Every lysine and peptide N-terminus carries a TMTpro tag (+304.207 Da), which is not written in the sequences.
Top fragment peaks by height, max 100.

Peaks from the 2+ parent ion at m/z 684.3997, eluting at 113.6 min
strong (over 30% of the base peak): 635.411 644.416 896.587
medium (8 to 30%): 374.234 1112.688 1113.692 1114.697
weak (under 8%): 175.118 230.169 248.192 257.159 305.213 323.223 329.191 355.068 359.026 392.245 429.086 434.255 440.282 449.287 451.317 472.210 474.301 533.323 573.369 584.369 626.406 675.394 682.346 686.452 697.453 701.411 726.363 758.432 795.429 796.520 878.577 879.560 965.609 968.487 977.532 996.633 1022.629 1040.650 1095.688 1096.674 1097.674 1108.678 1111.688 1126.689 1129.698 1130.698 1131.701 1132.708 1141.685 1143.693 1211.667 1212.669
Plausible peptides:
1. S[Phospho]PILVTVVR | 99%
Chemical formula: C53[13C]7H108N13[15N]2O18P; Explained intensity: 47%; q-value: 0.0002
Peak identities:
- 175.118: y1
- 474.301: y4
- 573.369: y5
- 686.452: y6
- 896.587: y8
- 472.210: b1
- 682.346: b3
- 795.429: b4
- 257.159: y2-NH3
- 878.577: y8-H2O
- 879.560: y8-NH3
- 440.282: y8-NH3^2
- 584.369: b3-H3PO4
- 697.453: b4-H3PO4
- 796.520: b5-H3PO4
- 977.532: b6-H2O
- 996.633: b7-H3PO4
- 635.411: precursor-H3PO4^2
- 675.394: precursor-H2O^2
- 305.213: tag ion

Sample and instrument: Sample conditions: fraction: 5. Protein cleavage by trypsin. Which fragmentation method? HCD.